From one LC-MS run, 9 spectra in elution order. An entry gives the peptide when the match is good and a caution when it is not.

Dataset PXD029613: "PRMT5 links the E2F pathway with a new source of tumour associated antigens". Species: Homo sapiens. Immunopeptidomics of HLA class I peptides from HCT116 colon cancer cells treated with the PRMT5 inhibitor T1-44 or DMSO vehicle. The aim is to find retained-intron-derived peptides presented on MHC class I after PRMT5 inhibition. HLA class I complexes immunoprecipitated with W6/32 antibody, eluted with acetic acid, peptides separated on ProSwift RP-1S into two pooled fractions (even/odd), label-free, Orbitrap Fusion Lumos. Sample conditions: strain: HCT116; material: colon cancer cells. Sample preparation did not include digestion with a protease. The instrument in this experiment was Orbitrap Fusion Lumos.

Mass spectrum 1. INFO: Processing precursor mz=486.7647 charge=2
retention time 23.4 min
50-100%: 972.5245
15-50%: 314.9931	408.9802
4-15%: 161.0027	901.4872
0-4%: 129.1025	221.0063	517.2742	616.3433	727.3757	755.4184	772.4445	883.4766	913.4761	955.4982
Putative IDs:
- AERVAAERA, 0.90
Error: +0.0 ppm | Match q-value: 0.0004 | Observed mass: 971.515 Da | Stretches of unproven order: A5-E7
Interpreted peaks: 517.2742 = y5; 616.3433 = y6 +V; 772.4445 = y7 +R; 901.4872 = y8 +E; 727.3757 = b7; 883.4766 = b8 +R; 755.4184 = y7-NH3; 972.5245 = parent

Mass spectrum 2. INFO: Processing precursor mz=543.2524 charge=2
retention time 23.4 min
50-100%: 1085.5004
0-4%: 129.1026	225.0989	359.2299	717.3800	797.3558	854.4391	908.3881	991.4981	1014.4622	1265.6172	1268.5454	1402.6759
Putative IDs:
- (pyro)-QEREDRQAA, 0.60
Observed mass: 1084.490 Da
Interpreted peaks: 797.3558 = b6; 908.3881 = b7-NH3; 1085.5004 = parent

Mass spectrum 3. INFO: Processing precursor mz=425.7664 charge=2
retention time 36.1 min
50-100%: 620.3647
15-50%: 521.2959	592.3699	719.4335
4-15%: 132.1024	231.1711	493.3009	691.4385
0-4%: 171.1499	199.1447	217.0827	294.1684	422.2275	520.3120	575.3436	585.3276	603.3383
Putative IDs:
- HRGAVVVL, 0.98
Error: -0.3 ppm | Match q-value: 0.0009 | Observed mass: 849.518 Da | Stretches of unproven order: H1-R2, G3-A4
Interpreted peaks: 132.1024 = y1 +L; 231.1711 = y2 +V; 294.1684 = b2 +HR; 422.2275 = b4 +GA; 521.2959 = b5 +V; 620.3647 = b6 +V; 719.4335 = b7 +V; 603.3383 = b6-NH3; 493.3009 = a5; 592.3699 = a6; 691.4385 = a7; 171.1499 = internal-VV-CO; 199.1447 = internal-VV

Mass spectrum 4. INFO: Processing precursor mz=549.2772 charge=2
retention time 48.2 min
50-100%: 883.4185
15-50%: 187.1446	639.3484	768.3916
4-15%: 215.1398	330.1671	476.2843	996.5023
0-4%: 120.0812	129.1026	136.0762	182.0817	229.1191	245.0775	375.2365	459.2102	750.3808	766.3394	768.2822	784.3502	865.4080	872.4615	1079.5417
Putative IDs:
- TLDEYTTRV, 0.99
Error: -0.2 ppm | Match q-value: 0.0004 | Observed mass: 1096.540 Da | Stretches of unproven order: T7-V9
Interpreted peaks: 375.2365 = y3 +TRV; 476.2843 = y4 +T; 639.3484 = y5 +Y; 768.3916 = y6 +E; 883.4185 = y7 +D; 996.5023 = y8 +L; 215.1398 = b2 +TL; 330.1671 = b3 +D; 459.2102 = b4 +E; 750.3808 = y6-H2O; 865.4080 = y7-H2O; 187.1446 = a2; 229.1191 = internal-LD; 245.0775 = internal-DE; 136.0762 = imm. Y

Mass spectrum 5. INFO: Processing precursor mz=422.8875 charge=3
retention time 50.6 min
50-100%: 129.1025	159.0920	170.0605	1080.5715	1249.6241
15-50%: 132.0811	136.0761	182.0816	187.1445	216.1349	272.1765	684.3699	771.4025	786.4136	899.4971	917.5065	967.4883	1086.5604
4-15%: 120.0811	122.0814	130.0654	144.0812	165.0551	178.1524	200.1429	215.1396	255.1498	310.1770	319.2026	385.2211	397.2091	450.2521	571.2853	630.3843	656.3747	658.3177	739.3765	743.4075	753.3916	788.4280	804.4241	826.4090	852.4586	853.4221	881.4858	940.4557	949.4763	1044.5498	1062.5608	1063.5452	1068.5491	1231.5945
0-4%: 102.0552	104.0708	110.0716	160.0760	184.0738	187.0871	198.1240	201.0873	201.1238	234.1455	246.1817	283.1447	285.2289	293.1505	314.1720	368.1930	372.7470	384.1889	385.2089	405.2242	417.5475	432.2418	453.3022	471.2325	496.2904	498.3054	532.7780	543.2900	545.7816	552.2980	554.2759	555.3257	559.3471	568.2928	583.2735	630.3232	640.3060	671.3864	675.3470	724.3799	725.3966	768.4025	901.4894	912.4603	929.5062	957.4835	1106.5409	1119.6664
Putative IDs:
- WLDRLGESKY, 0.99
Error: +0.2 ppm | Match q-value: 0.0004 | Observed mass: 1265.641 Da | Stretches of unproven order: R4-L5, G6-E7
Interpreted peaks: 182.0816 = y1 +Y; 310.1770 = y2 +K; 397.2091 = y3 +S; 583.2735 = y5 +GE; 852.4586 = y7 +RL; 967.4883 = y8 +D; 1080.5715 = y9 +L; 957.4835 = b8; 543.2900 = b9++ +K; 293.1505 = y2-NH3; 949.4763 = y8-H2O; 1062.5608 = y9-H2O; 1063.5452 = y9-NH3; 554.2759 = b4-NH3; 724.3799 = b6-NH3; 853.4221 = b7-NH3; 940.4557 = b8-NH3; 1068.5491 = b9-NH3; 272.1765 = a2; 385.2211 = internal-LDR; 498.3054 = internal-LDRL; 102.0552 = imm. E; 136.0761 = imm. Y; 159.0920 = imm. W

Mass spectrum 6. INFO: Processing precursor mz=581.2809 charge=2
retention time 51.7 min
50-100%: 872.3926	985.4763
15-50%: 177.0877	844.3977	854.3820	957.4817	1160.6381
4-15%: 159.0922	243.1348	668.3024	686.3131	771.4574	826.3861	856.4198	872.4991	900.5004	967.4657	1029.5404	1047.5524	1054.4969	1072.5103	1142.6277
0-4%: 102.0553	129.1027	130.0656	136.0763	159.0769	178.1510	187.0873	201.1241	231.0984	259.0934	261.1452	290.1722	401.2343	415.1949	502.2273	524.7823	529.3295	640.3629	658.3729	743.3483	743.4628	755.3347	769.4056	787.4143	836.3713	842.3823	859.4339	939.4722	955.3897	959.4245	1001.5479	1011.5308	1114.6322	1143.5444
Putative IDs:
- EERSPSWISA, 0.99
Error: +0.9 ppm | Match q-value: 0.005 | Observed mass: 1160.547 Da | Stretches of unproven order: P5-S6
Interpreted peaks: 177.0877 = y2 +SA; 290.1722 = y3 +I; 259.0934 = b2 +EE; 415.1949 = b3 +R; 502.2273 = b4 +S; 686.3131 = b6 +PS; 872.3926 = b7 +W; 985.4763 = b8 +I; 1072.5103 = b9 +S; 159.0769 = y2-H2O; 668.3024 = b6-H2O; 854.3820 = b7-H2O; 967.4657 = b8-H2O; 1054.4969 = b9-H2O; 102.0553 = a1; 231.0984 = a2; 844.3977 = a7; 957.4817 = a8; 201.1241 = internal-IS; 159.0922 = imm. W

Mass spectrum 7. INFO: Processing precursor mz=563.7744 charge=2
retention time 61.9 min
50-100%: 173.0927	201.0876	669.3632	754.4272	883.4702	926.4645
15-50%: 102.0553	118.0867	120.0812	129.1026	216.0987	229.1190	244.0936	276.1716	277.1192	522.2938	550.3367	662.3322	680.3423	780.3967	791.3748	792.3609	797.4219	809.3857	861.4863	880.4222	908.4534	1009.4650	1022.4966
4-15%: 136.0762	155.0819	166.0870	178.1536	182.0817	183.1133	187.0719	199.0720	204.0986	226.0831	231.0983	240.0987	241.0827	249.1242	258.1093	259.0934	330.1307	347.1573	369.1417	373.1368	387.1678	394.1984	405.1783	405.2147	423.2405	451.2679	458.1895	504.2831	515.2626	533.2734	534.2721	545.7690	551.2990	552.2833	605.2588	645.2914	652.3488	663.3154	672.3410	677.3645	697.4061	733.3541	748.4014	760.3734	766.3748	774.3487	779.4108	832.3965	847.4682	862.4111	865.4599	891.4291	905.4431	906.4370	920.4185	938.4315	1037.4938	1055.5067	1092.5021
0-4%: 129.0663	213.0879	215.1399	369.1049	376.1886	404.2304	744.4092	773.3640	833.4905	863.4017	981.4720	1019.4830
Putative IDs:
- AEEQFKFEV, 0.99
Error: +0.0 ppm | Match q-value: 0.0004 | Observed mass: 1125.534 Da | Stretches of unproven order: none
Interpreted peaks: 118.0867 = y1 +V; 394.1984 = y3 +FE; 522.2938 = y4 +K; 669.3632 = y5 +F; 797.4219 = y6 +Q; 926.4645 = y7 +E; 1055.5067 = y8 +E; 201.0876 = b2 +AE; 330.1307 = b3 +E; 458.1895 = b4 +Q; 605.2588 = b5 +F; 733.3541 = b6 +K; 880.4222 = b7 +F; 1009.4650 = b8 +E; 229.1190 = y2-H2O; 376.1886 = y3-H2O; 504.2831 = y4-H2O; 779.4108 = y6-H2O; 780.3967 = y6-NH3; 908.4534 = y7-H2O; 1037.4938 = y8-H2O; 862.4111 = b7-H2O; 863.4017 = b7-NH3; 173.0927 = a2; 981.4720 = a8; 231.0983 = internal-EE-CO; 240.0987 = internal-EQ-H2O; 241.0827 = internal-EE-H2O; 249.1242 = internal-FE-CO; 258.1093 = internal-EQ; 259.0934 = internal-EE; 276.1716 = internal-FK; 277.1192 = internal-FE; 387.1678 = internal-EQF-H2O; 404.2304 = internal-QFK; 405.1783 = internal-EQF; 405.2147 = internal-KFE; 423.2405 = internal-FKF; 533.2734 = internal-EQFK; 551.2990 = internal-QFKF; 552.2833 = internal-FKFE; 102.0553 = imm. E; 120.0812 = imm. F

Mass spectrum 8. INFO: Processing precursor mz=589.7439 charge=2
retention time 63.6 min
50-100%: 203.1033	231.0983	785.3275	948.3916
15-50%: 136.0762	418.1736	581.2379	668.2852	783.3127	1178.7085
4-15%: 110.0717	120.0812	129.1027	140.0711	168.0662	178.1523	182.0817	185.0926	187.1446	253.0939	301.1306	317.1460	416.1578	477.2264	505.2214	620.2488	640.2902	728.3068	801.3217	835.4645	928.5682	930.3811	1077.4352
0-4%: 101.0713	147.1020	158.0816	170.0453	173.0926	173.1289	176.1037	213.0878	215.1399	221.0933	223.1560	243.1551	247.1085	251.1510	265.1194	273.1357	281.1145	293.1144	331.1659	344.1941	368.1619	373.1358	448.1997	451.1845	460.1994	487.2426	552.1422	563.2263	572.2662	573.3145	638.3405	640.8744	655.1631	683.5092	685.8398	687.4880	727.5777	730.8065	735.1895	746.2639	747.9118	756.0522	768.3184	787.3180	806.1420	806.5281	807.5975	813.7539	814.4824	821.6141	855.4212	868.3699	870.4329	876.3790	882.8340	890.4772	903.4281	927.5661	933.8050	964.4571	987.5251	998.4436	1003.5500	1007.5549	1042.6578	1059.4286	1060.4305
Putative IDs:
- TEYGFYHDF, 0.99
Error: +1.4 ppm | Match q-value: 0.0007 | Observed mass: 1177.473 Da | Stretches of unproven order: D8-F9
Interpreted peaks: 281.1145 = y2 +DF; 418.1736 = y3 +H; 581.2379 = y4 +Y; 728.3068 = y5 +F; 785.3275 = y6 +G; 948.3916 = y7 +Y; 1077.4352 = y8 +E; 231.0983 = b2 +TE; 451.1845 = b4 +YG; 563.2263 = y4-H2O; 930.3811 = y7-H2O; 1059.4286 = y8-H2O; 213.0878 = b2-H2O; 203.1033 = a2; 221.0933 = internal-YG; 253.0939 = internal-HD; 265.1194 = internal-EY-CO; 273.1357 = internal-YH-CO; 293.1144 = internal-EY; 301.1306 = internal-YH; 368.1619 = internal-YGF; 416.1578 = internal-YHD; 448.1997 = internal-FYH; 505.2214 = internal-GFYH; 110.0717 = imm. H; 120.0812 = imm. F; 136.0762 = imm. Y

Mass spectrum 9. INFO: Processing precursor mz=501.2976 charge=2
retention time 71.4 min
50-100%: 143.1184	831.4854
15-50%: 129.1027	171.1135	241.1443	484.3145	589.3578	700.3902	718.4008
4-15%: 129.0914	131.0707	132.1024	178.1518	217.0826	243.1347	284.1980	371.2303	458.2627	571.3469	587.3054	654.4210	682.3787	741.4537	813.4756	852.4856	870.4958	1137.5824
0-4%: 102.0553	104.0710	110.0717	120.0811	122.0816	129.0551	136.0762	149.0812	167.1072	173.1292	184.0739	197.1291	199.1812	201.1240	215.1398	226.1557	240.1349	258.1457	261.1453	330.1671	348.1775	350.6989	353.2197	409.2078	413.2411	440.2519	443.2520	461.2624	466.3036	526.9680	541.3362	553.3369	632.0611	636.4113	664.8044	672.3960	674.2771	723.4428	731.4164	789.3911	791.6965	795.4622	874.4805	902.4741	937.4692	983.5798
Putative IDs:
- GILEKISEI, 0.99
Error: +0.2 ppm | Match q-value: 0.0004 | Observed mass: 1000.581 Da | Stretches of unproven order: G1-I2
Interpreted peaks: 132.1024 = y1 +I; 261.1453 = y2 +E; 348.1775 = y3 +S; 461.2624 = y4 +I; 589.3578 = y5 +K; 718.4008 = y6 +E; 831.4854 = y7 +L; 171.1135 = b2 +GI; 284.1980 = b3 +L; 413.2411 = b4 +E; 541.3362 = b5 +K; 654.4210 = b6 +I; 741.4537 = b7 +S; 371.2303 = b7++; 870.4958 = b8 +E; 243.1347 = y2-H2O; 330.1671 = y3-H2O; 443.2520 = y4-H2O; 571.3469 = y5-H2O; 700.3902 = y6-H2O; 350.6989 = y6-H2O++; 813.4756 = y7-H2O; 636.4113 = b6-H2O; 723.4428 = b7-H2O; 852.4856 = b8-H2O; 143.1184 = a2; 173.1292 = internal-IS-CO; 201.1240 = internal-IS; 217.0826 = internal-SE; 240.1349 = internal-EK-H2O; 258.1457 = internal-EK; 458.2627 = internal-EKIS; 484.3145 = internal-ILEK; 102.0553 = imm. E